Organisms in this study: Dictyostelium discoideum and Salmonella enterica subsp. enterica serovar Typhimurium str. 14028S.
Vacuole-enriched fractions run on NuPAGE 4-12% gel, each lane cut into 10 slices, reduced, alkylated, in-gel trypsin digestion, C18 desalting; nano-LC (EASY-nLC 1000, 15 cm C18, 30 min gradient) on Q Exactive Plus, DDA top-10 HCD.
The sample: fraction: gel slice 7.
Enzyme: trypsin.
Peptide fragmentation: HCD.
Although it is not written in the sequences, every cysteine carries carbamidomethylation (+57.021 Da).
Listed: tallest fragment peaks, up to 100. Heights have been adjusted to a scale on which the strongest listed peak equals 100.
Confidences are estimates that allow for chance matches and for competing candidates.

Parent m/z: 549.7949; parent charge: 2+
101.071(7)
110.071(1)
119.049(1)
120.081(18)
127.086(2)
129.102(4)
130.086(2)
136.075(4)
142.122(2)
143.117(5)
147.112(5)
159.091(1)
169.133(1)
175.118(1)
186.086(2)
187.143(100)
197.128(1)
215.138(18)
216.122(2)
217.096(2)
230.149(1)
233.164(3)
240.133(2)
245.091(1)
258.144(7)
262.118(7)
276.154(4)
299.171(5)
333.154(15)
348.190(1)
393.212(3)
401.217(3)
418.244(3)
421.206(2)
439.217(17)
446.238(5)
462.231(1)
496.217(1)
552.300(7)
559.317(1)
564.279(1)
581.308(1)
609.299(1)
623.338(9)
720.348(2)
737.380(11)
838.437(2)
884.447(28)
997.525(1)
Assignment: TLFNALYT[Formyl]K, fairly confident
Modifications: formylation on T8; Calculated mass: 1097.5757 Da; Cleavages seen: 8 of 8; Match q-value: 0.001; From protein: Large ribosomal subunit protein eL8 (rpl7a, Q54ZD1); Species: Dictyostelium discoideum; Order not shown by the fragments: none
Interpreted peaks: 187.14 [a2], 884.45 [y7], 215.14 [b2], 120.08 [immonium F], 439.22 [y3], 333.15 [int(FNA)], 737.38 [y6], 623.34 [y5], 552.30 [y4], 258.14 [y2-18], 262.12 [int(FN)], 147.11 [y1], 299.17 [int(NAL)], 446.24 [int(LFNA)], 129.10 [y1-18], 136.08 [immonium Y], 276.15 [y2], 130.09 [y1-17], 720.35 [y6-17], 186.09 [int(NA)], 421.21 [y3-18], 462.23 [int(NALY)], 997.53 [y8], 197.13 [b2-18], 348.19 [int(ALY)]